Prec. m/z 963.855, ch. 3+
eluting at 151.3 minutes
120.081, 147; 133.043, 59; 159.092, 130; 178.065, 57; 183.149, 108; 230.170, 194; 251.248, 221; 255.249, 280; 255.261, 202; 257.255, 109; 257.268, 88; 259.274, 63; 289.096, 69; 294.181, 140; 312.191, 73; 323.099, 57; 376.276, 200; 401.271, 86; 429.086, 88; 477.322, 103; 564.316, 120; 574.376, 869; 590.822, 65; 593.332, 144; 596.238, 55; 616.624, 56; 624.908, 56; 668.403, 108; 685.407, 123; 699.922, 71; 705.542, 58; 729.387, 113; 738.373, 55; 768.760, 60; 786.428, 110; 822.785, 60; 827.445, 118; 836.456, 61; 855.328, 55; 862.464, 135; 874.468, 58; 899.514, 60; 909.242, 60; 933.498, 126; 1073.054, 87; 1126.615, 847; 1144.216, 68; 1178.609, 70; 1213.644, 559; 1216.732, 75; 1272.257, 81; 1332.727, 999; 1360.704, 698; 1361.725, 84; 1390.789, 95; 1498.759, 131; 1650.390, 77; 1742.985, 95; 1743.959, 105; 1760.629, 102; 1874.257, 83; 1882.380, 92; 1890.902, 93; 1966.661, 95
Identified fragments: y1 +K[+229.1629] = 376.276; y2 +T = 477.322; y3 +P = 574.376; y5 +C[+57.0215]Q = 862.464; y6 +A = 933.498; b4 = 668.403; b8 = 1126.615; b9 +S = 1213.644; b10 +F = 1360.704; b11(2+) +P = 729.387; b13(2+) +LT = 836.456; y4-NH3 = 685.407; b13-H2O(2+) = 827.445; a10 = 1332.727; int. C[+57.0215]Q = 289.096; int. PLT-H2O = 294.181; int. PLT = 312.191; imm. F = 120.081; imm. C(cam) = 133.043; imm. W = 159.092; whole tag = 230.170
Candidates, best first: {"[+229.1629]-GRPQPFVDSFPLTVWAC[+57.0215]QPTK[+229.1629]": "99%"}
Chemical formula: C128[13C]8H207N31[15N]2O34S
Calculated monoisotopic mass: 2888.5413 Da
Bond coverage: 11 of 20
Observed mass: 2888.543 Da

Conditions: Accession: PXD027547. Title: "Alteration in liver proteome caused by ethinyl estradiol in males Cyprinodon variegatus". The sample originates from Cyprinodon variegatus. Protein digestion was performed with trypsin. Data were collected on LTQ Orbitrap Elite.